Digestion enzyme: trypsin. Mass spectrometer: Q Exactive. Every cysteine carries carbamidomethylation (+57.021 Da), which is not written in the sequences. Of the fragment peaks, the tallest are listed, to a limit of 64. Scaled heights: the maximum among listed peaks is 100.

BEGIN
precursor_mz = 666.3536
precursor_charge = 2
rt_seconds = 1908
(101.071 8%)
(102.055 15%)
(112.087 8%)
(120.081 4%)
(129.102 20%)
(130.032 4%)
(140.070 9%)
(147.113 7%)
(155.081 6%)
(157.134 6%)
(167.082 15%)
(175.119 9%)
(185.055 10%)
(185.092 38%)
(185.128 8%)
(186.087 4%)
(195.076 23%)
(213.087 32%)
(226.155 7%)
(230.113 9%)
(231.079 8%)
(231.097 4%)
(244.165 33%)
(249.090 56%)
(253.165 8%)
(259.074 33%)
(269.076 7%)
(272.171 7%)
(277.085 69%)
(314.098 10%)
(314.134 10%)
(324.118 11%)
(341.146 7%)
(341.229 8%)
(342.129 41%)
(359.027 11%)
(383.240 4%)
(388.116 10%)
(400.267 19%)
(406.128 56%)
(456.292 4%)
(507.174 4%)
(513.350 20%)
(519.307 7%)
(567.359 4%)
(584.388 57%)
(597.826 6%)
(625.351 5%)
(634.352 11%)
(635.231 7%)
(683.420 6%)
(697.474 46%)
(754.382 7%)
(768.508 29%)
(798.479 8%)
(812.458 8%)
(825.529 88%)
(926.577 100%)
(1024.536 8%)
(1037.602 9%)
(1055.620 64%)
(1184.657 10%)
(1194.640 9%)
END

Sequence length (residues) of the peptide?
12 amino acid residues.

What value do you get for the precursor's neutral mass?
With 1.00728 as the proton mass, (m/z − 1.00728) × 2 = 1330.693 Da.

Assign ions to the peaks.
y1 +K at 147.11 | y2 +P at 244.17 | y3 +R at 400.27 | y4 +L at 513.35 | y5 +A at 584.39 | y6 +L at 697.47 | y7 +A at 768.51 | y8 +G at 825.53 | y9 +T at 926.58 | y10 +E at 1055.62 | y11 +E at 1184.66 | b2 +M[+15.9949]E at 277.09 | b3 +E at 406.13 | b4 +T at 507.17 | b6 +GA at 635.23 | y1-H2O at 129.10 | y2-H2O at 226.16 | y3-NH3 at 383.24 | y5-NH3 at 567.36 | y10-H2O at 1037.60 | y10-H2O++ at 519.31 | b2-CH4SO at 213.09 | b2-H2O at 259.07 | b3-CH4SO at 342.13 | b3-H2O at 388.12 | b10-CH4SO at 1024.54 | a2 at 249.09 | precursor-CH4SO++ at 634.35 | int(AL-CO) at 157.13 | int(AL) at 185.13 | int(TGA) at 230.11 | int(ET) at 231.10 | int(ALR) at 341.23 | immonium E at 102.06 | immonium R-NH3 at 112.09

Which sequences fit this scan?
M[+15.9949]EETGALALRPK
Confidence: 0.99

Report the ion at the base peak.
The peak at m/z 926.577 comes from y9, that is, the last 9 residues (TGALALRPK), charge 1+.

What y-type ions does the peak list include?
y1, y2, y3, y4, y5, y6, y7, y8, y9, y10 and y11.

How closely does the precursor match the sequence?
The error is +0.9 ppm, given a calculated m/z of 666.3530.

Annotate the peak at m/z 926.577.
m/z 926.577 represents y9, namely the last 9 residues (TGALALRPK), charge 1+.